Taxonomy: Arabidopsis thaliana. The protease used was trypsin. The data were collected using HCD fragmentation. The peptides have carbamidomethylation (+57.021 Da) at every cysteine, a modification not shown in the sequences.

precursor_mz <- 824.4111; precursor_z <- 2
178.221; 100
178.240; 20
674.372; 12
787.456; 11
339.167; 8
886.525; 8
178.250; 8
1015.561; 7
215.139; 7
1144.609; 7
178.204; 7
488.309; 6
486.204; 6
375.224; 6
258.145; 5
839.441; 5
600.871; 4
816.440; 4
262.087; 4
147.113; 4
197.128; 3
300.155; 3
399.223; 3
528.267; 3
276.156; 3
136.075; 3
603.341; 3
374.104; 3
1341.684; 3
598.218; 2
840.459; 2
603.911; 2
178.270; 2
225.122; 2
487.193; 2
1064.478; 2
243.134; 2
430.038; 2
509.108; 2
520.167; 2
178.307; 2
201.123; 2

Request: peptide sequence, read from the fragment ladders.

For the precursor at m/z 824.4111 in charge state 2+, the neutral mass is 1646.808 Da.

Starting from water plus a proton (19.018), the y series reads from the C-terminus:
y1 147.113: +128.095 = K
y2 276.156: +129.043 = E
y3 375.224: +99.068 = V
y4 488.309: +113.085 = L/I
y5 603.341: +115.032 = D
y6 674.372: +71.031 = A
y7 787.456: +113.084 = L/I
y8 886.525: +99.069 = V
y9 1015.561: +129.036 = E
y10 1144.609: +129.048 = E
MH+ - last y ion: 503.21 = a gap of unknown composition

These steps get as far as <503.21>EEVLADLVEK, leaving the gaps open. L is written for L/I.

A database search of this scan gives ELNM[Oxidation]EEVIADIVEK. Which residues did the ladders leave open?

503.21: ELNM[Oxidation], 503.205 by calculation
Total: 1646.807 Da calculated, 1646.808 Da from the precursor.

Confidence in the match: 99%
Explained peaks:
147.113  y(1) +K
276.156  y(2) +E
375.224  y(3) +V
488.309  y(4) +I
603.341  y(5) +D
674.372  y(6) +A
787.456  y(7) +I
886.525  y(8) +V
1015.561  y(9) +E
1144.609  y(10) +E
243.134  b(2) +EL
258.145  y(2)-H2O
1341.684  y(12)-CH4SO
225.122  b(2)-H2O
339.167  b(3)-H2O
486.204  b(4)-H2O
215.139  a(2)
300.155  int(IAD)
399.223  int(VIAD)
520.167  int(NM[Oxidation]EE)